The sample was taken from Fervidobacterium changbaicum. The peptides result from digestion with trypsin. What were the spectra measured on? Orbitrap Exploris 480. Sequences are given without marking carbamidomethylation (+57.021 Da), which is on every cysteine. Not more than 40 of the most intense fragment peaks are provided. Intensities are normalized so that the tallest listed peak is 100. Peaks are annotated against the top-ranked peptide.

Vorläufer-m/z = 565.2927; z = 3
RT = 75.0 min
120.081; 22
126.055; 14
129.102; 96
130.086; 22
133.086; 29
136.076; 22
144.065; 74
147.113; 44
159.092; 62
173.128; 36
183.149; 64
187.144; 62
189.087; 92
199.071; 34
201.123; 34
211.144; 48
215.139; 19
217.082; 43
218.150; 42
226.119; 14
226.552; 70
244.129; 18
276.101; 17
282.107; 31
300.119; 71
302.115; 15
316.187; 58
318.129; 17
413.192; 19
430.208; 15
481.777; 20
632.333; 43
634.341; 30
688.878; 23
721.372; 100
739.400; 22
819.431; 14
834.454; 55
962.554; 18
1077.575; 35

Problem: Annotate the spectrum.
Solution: 147.113 y1, 218.150 y2, 634.341 y6, 721.372 y7, 834.454 y8, 962.554 y9, 481.777 y9 2+, 1077.575 y10, 632.333 y11 2+, 688.878 y12 2+, 739.400 y13 2+, 217.082 b2, 318.129 b3, 129.102 y1-H2O, 130.086 y1-NH3, 201.123 y2-NH3, 199.071 b2-H2O, 300.119 b3-H2O, 189.087 a2, 187.144 TL-CO internal, 215.139 TL internal, 244.129 DK internal, 302.115 WD internal, 316.187 TTL internal, 430.208 WDK internal, 159.092 immonium W

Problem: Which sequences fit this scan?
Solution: DTTLWDKISSETVAK
Confidence: 99%

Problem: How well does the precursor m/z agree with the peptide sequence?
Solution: The calculated m/z is 565.2930, so the error is -0.4 ppm.

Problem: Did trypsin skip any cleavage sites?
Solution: 1 (after K7).

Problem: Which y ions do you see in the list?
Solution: y1, y2, y6, y7, y8, y9, y10, y11, y12 and y13.